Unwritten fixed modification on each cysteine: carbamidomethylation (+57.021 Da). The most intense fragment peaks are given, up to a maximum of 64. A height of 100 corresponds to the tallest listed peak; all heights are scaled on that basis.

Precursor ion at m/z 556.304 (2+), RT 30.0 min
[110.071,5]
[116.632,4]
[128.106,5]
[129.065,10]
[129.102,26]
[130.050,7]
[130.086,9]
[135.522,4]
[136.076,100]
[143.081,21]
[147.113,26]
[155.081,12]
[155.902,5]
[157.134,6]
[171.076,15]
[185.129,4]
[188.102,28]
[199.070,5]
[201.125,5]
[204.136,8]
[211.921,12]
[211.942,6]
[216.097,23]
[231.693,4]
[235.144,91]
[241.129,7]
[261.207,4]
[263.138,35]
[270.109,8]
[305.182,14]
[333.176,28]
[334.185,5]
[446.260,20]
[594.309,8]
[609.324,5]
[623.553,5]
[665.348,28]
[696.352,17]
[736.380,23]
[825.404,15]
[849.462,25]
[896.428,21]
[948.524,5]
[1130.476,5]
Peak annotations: 147.113 is y1; 204.136 is y2; 305.182 is y3; 594.309 is y6; 665.348 is y7; 333.176 is y7++; 736.380 is y8; 849.462 is y9; 948.524 is y10; 263.138 is b2; 129.102 is y1-H2O; 130.086 is y1-NH3; 235.144 is a2; 143.081 is internal-AA; 157.134 is internal-LA-CO; 185.129 is internal-LA; 136.076 is Y immonium
Suggested sequence: YVLAASTTTGK
Conf.: 99%
Runners-up: none
Theoretical neutral mass: 1110.5921 Da; Cleavages seen: 8 of 10; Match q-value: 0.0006; Source protein: Electron transfer flavoprotein subunit alpha (L292_1557, S7WBX2); Position in protein: 86-96; Observed mass: 1110.593 Da
Likely co-fragmented peptide: NTAESYLGEK, charge 2, m/z 556.27; its peaks: 216.097 is b2; 446.260 is y4; 609.324 is y5; 696.352 is y6; 825.404 is y7

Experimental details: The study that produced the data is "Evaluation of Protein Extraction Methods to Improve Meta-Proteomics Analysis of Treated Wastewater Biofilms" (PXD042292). Protease: trypsin. Spectra were acquired on Q Exactive HF.